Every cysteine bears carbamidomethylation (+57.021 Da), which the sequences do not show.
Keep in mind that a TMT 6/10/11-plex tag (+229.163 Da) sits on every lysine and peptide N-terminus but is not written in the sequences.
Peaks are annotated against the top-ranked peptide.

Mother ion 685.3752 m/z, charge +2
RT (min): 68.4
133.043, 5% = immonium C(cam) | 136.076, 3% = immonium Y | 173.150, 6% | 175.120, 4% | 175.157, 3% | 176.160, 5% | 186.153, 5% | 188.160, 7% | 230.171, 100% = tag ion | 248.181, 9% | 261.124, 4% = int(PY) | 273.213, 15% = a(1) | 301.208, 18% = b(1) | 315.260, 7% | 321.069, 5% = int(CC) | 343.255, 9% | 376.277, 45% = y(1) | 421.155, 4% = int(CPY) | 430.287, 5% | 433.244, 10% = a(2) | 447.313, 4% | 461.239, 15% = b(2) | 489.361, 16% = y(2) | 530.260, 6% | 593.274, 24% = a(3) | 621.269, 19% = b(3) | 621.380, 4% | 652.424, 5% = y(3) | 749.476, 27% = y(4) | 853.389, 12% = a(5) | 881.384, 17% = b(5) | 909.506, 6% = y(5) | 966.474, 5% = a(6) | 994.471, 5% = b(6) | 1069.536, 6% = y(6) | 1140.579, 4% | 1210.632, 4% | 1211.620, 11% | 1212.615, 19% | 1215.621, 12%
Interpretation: ACCPYLK
Certainty: 0.99
Modifications: only the fixed ones
Calculated monoisotopic mass: 1368.7300 Da
Matched intensity: 75%
Backbone bonds with an ion: 6 of 6
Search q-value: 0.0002
Protein: Progranulin (Grn, P28798)
Protein positions: 538-544
Precursor neutral mass: 1368.736 Da
Stretches of unproven order: none

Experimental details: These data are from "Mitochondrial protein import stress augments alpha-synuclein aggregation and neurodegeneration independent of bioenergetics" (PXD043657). Sample: Mus musculus. The protease used was trypsin. MS/MS acquired on Orbitrap Fusion Lumos.